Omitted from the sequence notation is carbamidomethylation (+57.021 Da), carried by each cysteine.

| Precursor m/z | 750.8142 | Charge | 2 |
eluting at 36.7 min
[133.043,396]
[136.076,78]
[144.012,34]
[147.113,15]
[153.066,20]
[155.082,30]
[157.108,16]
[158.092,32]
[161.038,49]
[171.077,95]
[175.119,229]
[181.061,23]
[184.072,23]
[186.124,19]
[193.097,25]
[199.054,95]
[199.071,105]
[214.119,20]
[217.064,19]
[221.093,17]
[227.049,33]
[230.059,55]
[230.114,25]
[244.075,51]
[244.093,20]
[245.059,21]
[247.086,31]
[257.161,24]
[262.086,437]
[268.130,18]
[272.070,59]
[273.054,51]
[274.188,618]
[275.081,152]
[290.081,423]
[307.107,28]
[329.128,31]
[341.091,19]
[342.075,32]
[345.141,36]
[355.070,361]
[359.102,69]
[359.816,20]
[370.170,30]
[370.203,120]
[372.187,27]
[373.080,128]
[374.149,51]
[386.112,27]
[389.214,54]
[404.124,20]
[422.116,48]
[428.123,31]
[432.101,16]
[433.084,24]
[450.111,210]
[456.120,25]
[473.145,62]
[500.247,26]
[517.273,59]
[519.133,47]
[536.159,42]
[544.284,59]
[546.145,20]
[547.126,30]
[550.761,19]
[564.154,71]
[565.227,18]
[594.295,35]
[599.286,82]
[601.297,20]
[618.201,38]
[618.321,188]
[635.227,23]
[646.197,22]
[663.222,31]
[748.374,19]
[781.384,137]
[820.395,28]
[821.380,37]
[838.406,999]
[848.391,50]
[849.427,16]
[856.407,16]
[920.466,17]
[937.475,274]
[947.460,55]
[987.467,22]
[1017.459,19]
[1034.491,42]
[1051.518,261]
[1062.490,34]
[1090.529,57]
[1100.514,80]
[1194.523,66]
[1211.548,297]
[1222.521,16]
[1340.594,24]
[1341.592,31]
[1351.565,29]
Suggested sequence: CECNVGYTQDVR, 0.99
Modifications: only the fixed ones; Precursor mass error: +0.4 ppm; Explained intensity: 70%; Bonds covered: 11 of 11; Organism: Homo sapiens; Stretches of unproven order: none
Interpreted peaks:
838.41  y(7)
274.19  y(2)
262.09  a(2)
290.08  b(2)
133.04  a(1)
1211.55  y(10)
937.48  y(8)
1051.52  y(9)
175.12  y(1)
450.11  b(3)
618.32  y(5)
275.08  int. CN
781.38  y(6)
136.08  imm(Y)
564.15  b(4)
1194.52  y(10)-NH3
517.27  y(4)
272.07  b(2)-H2O
389.21  y(3)
374.15  int. CNV
422.12  a(3)
1034.49  y(9)-NH3
536.16  a(4)
821.38  y(7)-NH3
345.14  int. TQD
158.09  y(1)-NH3
663.22  b(5)
247.09  int. CN-CO
1341.59  y(11) 13C
547.13  b(4)-NH3
820.40  y(7)-H2O
386.11  int. ECN-H2O
372.19  y(3)-NH3
500.25  y(4)-NH3
193.10  int. GY-CO
230.11  int. TQ
1340.59  y(11)
257.16  y(2)-NH3
635.23  a(5)
646.20  b(5)-NH3
244.09  int. QD
214.12  int. NV
404.12  int. ECN
601.30  y(5)-NH3
546.15  b(4)-H2O
186.12  int. NV-CO
221.09  int. GY
157.11  y(1)-H2O
432.10  b(3)-H2O

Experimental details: Sample source (organism): Homo sapiens. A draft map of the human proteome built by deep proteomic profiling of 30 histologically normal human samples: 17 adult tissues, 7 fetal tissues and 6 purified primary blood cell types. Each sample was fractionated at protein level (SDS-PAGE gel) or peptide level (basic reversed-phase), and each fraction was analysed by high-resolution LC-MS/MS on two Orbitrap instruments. Experimental condition: clinical group: histologically normal; time: fetal; material: ovary; extract: SDS-PAGE gel protein fractionation; method: gel fractionation, LTQ Orbitrap Velos; fraction: 01. Cleavage enzyme: trypsin. Fragmentation was done with HCD.